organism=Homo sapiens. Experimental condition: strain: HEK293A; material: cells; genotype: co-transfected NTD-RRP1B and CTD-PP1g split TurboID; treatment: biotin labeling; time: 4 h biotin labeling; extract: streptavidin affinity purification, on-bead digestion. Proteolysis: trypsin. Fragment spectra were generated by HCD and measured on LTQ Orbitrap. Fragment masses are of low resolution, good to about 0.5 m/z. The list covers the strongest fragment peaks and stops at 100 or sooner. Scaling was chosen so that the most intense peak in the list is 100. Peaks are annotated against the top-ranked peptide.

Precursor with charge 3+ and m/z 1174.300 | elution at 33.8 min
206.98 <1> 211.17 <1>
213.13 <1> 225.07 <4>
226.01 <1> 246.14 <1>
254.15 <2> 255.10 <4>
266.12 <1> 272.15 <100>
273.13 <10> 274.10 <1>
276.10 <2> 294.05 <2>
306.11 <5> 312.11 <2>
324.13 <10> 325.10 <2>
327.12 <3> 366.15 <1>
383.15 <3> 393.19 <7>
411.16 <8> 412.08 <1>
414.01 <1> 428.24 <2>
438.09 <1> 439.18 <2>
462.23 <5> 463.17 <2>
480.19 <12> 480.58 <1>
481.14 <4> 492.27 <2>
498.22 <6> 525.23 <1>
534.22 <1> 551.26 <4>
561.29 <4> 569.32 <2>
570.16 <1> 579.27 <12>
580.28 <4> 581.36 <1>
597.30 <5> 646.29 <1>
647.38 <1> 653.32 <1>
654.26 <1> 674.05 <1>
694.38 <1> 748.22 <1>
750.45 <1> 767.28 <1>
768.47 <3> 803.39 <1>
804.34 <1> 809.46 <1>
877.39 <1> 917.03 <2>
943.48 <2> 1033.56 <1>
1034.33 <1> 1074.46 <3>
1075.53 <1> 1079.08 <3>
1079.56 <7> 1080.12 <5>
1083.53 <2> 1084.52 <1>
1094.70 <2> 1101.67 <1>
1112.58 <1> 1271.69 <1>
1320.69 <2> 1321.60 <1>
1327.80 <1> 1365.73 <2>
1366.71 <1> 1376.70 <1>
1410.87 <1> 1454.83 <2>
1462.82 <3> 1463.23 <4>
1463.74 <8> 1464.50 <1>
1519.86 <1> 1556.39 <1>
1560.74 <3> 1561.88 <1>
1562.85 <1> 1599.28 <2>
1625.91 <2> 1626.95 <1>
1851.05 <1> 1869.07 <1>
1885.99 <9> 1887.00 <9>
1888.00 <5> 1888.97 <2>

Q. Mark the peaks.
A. 272.15 is y2 +PR; 1074.46 is y9; 1079.56 is y18++; 1462.82 is y25++; 324.13 is b3 +SVH; 411.16 is b4 +S; 498.22 is b5 +S; 597.30 is b6 +V; 561.29 is b11++; 255.10 is y2-NH3; 306.11 is b3-H2O; 393.19 is b4-H2O; 480.19 is b5-H2O; 579.27 is b6-H2O; 383.15 is a4; 412.08 is b4 isotope; 580.28 is b6-H2O isotope; 1075.53 is y9 isotope

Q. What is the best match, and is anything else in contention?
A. SVHSSVPLLNSKDPIDRIIEFVPTKTPYDPR
Conf.: 0.98

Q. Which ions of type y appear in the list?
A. y2, y9, y18 and y25.

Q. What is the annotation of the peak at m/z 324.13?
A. m/z 324.13 is identified as b3, representing the first 3 residues (SVH), charge 1+.

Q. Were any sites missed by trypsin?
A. Yes: after K12, R17 and K25 (3 in all).